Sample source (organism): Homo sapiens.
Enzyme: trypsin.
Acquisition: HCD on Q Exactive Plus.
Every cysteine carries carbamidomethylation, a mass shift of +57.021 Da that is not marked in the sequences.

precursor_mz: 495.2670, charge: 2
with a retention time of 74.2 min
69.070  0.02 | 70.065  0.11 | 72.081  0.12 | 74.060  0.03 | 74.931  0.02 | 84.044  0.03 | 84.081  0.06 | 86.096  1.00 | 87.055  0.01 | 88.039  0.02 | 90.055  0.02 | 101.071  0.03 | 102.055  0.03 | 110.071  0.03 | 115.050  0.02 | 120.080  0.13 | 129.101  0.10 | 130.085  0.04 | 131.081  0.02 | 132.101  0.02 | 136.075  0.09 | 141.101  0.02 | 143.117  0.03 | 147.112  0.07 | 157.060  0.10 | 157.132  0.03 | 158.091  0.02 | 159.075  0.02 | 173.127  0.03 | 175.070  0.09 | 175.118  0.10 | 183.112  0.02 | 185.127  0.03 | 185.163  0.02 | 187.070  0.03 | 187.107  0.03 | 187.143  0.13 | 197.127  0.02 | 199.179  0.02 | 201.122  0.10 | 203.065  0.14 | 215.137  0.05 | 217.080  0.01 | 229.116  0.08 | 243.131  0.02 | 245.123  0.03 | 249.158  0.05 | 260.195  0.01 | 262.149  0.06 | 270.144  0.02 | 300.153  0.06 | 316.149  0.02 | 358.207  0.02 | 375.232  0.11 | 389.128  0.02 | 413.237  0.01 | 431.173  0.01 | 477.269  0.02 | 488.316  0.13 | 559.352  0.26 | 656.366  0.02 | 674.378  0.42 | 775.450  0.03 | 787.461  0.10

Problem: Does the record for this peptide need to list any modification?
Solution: Reportable modification: yes; deamidation on N2.

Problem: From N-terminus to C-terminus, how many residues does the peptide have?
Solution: A total of 9 residues.

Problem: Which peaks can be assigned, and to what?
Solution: y1 +R at 175.118, y2 +S at 262.149, y3 +L at 375.232, y4 +L at 488.316, y5 +A at 559.352, y6 +D at 674.378, y7 +I at 787.461, b2 +SN(deam) at 203.065, b3 +I at 316.149, b4 +D at 431.173, y1-NH3 at 158.091, y2-NH3 at 245.123, y3-NH3 at 358.207, y6-H2O at 656.366, a2 at 175.070, int. AL-CO at 157.132, int. DA-CO at 159.075, int. LS-CO at 173.127, int. LS-H2O at 183.112, int. AL at 185.127, int. DA at 187.070, int. LS at 201.122, int. N(deam)I at 229.116, int. IDA at 300.153, int. IDAL at 413.237, imm(L/I) at 86.096, imm(D) at 88.039

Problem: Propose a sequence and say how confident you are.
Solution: SN(deam)IDALLSR
Probability: 98%

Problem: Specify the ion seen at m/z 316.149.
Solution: m/z 316.149 is b3: the first 3 residues (SNI), charge 1+.

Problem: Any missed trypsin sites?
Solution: Zero missed sites.